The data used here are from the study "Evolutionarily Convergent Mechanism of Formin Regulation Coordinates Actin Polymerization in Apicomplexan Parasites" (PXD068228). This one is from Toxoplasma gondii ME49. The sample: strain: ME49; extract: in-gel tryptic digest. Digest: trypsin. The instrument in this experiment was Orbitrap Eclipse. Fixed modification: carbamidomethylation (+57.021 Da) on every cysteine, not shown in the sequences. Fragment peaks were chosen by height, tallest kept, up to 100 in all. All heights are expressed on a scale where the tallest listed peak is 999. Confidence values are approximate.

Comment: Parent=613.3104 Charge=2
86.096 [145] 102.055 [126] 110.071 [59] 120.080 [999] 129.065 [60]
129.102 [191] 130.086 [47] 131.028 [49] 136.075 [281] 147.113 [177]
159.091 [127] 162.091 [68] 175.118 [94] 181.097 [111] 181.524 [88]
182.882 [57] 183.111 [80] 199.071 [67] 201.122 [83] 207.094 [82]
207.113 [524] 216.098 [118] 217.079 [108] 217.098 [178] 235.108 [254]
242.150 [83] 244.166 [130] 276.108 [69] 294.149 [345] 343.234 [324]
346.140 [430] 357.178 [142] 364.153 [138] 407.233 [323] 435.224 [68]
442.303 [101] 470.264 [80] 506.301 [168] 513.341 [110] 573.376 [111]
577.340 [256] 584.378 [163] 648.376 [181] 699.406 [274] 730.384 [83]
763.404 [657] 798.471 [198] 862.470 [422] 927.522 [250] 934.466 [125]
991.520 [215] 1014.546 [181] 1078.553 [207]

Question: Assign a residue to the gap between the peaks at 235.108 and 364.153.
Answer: gap=129.045; residue=glutamate (E); residue mass=129.043

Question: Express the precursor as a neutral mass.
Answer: 1224.606 Da, obtained as 2 × (m/z − 1.00728).

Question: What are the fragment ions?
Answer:
147.113 → y(1)+
294.149 → y(2)+
407.233 → y(3)+
506.301 → y(4)+
577.340 → y(5)+
648.376 → y(6)+
763.404 → y(7)+
862.470 → y(8)+
991.520 → y(9)+
1078.553 → y(10)+
235.108 → b(2)+
364.153 → b(3)+
129.102 → y(1)-H2O+
130.086 → y(1)-NH3+
343.234 → y(3)-CH4SO+
442.303 → y(4)-CH4SO+
513.341 → y(5)-CH4SO+
584.378 → y(6)-CH4SO+
699.406 → y(7)-CH4SO+
798.471 → y(8)-CH4SO+
1014.546 → y(10)-CH4SO+
217.098 → b(2)-H2O+
346.140 → b(3)-H2O+
207.113 → a(2)+
242.150 → internal AAV
357.178 → internal VDAA
86.096 → L/I immonium
102.055 → E immonium
120.080 → F immonium

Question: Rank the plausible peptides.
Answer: FSEVDAAVIM[+15.9949]K - 99%

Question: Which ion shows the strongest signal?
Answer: Peak at m/z 120.080, assigned F immonium: the immonium ion of phenylalanine.

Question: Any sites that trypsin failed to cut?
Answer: Missed cleavages: none.